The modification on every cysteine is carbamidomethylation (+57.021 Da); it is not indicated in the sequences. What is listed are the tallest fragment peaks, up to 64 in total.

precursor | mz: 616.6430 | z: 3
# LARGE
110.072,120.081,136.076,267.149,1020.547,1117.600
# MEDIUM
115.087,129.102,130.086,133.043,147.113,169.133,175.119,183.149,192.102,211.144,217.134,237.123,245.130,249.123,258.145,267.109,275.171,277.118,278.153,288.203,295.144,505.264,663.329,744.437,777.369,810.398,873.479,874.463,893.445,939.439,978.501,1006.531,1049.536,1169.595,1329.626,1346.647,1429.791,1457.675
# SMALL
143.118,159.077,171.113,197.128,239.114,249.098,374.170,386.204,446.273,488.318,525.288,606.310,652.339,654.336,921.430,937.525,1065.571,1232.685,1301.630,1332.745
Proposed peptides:
1. HEILRDEIYCQIMK | 99%
Modifications: only the fixed ones | Formula: C80H130N22O24S2 | Calculated monoisotopic mass: 1846.9070 Da | Error: +0.1 ppm | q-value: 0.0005 | Measured neutral mass: 1846.907 Da | Residues the ladder does not order: H1-E2, I3-E7
Peaks accounted for: 110.072 imm H | 129.102 y1-H2O | 130.086 y1-NH3 | 133.043 imm C(cam) | 136.076 imm Y | 147.113 y1 | 239.114 a2 | 249.098 b2-H2O | 267.109 b2 | 278.153 y2 | 777.369 b12-NH3²⁺ | 893.445 b7 | 1006.531 b8 | 1169.595 b9 | 1301.630 a10 | 1329.626 b10 | 1457.675 b11

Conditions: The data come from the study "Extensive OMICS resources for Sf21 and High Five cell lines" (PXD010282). The study's record names Spodoptera frugiperda and Trichoplusia ni. Experimental condition: strain: Sf21; material: cells; extract: tryptic peptides, high pH reversed-phase prefractionated; method: MaxQuant Andromeda peak list, HCD FTMS. The proteins were cleaved with trypsin. Fragment m/z values are singly charged equivalents where a charge could be assigned, and as recorded otherwise.